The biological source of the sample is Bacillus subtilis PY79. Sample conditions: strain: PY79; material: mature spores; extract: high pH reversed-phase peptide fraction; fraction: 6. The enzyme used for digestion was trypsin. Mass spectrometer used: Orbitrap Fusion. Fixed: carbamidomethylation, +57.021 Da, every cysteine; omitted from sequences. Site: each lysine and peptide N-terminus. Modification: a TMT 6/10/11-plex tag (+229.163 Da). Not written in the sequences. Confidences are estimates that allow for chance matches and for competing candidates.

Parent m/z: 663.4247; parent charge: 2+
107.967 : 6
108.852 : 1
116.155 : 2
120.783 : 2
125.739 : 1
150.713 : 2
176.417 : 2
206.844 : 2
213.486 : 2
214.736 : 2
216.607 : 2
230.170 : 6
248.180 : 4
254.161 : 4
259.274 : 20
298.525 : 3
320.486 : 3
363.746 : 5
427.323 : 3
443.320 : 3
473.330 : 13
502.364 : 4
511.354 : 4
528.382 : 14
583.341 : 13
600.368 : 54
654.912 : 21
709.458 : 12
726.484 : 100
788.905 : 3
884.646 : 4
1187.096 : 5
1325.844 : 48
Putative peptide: VRDPRPK [low, 40%]
Neutral mass: 1324.835 Da
Marked peaks:
473.330	y2
726.484	y4
363.746	y4^2+
600.368	b3
709.458	y4-NH3
583.341	b3-NH3
654.912	parent-NH3^2+
1325.844	parent
254.161	int. PR
230.170	intact tag